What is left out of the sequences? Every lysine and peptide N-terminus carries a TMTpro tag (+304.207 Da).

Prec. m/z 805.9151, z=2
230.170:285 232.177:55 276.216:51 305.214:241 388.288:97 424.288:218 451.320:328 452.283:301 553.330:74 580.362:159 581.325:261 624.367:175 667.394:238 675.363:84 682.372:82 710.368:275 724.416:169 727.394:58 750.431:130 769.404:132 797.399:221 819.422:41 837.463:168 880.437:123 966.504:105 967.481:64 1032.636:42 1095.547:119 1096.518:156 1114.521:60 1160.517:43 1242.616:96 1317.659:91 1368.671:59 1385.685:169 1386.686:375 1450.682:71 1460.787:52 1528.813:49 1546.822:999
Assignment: FEESM(+15.99)SEK
Reliability: 99%
Not ruled out: -
Mods: oxidation on M5
Molecular formula: C57[13C]14H113N11[15N]4O24S
Calculated monoisotopic mass: 1609.8155 Da
Precursor error: +0.1 ppm
Explained intensity: 52%
Cleavages seen: 7 of 7
Protein match: Golgi apparatus protein 1 (Glg1, Q61543)
Location: 339-346
Taxon: Mus musculus
Precursor neutral mass: 1609.816 Da
What each peak is:
451.320: y(1)
580.362: y(2)
667.394: y(3)
452.283: b(1)
581.325: b(2)
710.368: b(3)
797.399: b(4)
1160.517: b(7)
750.431: y(4)-CH4SO
837.463: y(5)-CH4SO
966.504: y(6)-CH4SO
1095.547: y(7)-CH4SO
880.437: b(5)-CH4SO
1096.518: b(7)-CH4SO
424.288: a(1)
553.330: a(2)
682.372: a(3)
769.404: a(4)
305.214: intact tag

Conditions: This one is from Mus musculus. The sample: strain: C57BL/6J; genotype: wild type; mixed in run: ages 6, 15, 24 and 30 months. Proteins were cut into peptides with trypsin. The mass spectrometer used for acquisition was Orbitrap Fusion Lumos.